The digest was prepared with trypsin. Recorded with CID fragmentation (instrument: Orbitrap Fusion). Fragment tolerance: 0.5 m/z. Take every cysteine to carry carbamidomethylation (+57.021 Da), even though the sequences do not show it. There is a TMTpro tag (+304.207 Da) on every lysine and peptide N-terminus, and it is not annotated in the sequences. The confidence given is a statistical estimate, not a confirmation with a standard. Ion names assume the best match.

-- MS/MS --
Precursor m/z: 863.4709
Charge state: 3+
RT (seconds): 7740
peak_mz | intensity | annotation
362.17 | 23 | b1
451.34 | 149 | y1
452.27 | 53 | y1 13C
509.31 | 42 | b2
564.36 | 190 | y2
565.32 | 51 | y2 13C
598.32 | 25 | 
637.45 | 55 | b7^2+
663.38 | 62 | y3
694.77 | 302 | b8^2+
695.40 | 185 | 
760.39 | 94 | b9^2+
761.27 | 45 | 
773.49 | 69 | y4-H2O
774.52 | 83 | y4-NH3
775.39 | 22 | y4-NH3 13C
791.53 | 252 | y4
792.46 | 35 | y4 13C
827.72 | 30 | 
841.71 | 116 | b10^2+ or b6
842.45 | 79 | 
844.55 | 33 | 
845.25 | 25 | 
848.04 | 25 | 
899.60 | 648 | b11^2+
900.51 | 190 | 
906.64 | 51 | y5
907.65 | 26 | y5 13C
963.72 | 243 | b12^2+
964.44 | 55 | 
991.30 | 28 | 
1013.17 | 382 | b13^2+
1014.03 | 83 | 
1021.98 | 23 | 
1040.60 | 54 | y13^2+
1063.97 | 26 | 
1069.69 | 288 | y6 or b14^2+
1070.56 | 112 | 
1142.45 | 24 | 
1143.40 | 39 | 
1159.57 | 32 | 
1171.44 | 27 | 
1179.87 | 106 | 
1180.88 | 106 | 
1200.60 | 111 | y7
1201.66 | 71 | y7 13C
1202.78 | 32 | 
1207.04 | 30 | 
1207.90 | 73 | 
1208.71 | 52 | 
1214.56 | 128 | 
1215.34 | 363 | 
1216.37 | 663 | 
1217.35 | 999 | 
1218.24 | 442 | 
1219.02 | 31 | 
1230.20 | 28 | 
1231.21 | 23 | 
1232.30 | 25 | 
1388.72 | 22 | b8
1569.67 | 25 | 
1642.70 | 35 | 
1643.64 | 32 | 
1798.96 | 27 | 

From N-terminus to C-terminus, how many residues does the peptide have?
The peptide is 15 residues long.

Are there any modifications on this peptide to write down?
None.

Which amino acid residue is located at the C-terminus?
Lysine, K.

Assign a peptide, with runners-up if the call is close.
* GFSGGMKDMYDQVLK | 0.99

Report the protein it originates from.
Acetyl-CoA carboxylase 1 (ACACA, Q13085), residues 2048 to 2062 (not unique: other genes encoding it, 1).

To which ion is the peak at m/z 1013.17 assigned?
The signal at m/z 1013.17 is annotated b13^2+: the first 13 residues (GFSGGMKDMYDQV), charge 2+.